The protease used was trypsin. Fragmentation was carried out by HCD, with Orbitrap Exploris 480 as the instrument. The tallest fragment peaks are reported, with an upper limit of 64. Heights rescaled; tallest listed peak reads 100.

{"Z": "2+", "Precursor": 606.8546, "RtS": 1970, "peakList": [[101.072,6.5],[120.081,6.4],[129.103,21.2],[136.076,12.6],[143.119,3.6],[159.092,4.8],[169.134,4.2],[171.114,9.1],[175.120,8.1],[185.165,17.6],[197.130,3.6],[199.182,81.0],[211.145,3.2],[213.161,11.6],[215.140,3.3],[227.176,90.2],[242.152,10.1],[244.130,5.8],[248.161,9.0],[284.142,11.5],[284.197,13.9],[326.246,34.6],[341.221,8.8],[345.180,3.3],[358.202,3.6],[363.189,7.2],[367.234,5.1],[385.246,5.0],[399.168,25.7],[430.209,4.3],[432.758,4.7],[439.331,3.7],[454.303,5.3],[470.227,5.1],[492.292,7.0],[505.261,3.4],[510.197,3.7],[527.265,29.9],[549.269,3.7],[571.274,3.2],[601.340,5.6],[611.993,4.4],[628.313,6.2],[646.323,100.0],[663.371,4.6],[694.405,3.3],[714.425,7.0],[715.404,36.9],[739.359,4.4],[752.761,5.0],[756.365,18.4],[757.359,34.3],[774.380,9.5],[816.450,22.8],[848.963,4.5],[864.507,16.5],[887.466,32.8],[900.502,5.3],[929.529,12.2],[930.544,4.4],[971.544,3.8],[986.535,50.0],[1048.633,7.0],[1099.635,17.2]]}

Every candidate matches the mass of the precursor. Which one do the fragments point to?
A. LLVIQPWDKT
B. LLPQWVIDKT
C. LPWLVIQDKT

A, namely LLVIQPWDKT. Matched b and y ions by option: 10 for A, 5 for B and 4 for C.

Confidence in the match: 99%
Fragment matches:
y2 248.161
y3 363.189
y4 549.269
y5 646.323
y6 774.380
y7 887.466
y8 986.535
b2 227.176
b3 326.246
b4 439.331
y3-H2O 345.180
y5-H2O 628.313
y6-H2O 756.365
y6-NH3 757.359
a2 199.182
int. LV-CO 185.165
int. LV 213.161
int. IQ 242.152
int. DK 244.130
int. PW 284.142
int. VIQ 341.221
int. PWD 399.168
int. WDK 430.209
int. LVIQ 454.303
int. PWDK 527.265
imm. Q 101.072
imm. W 159.092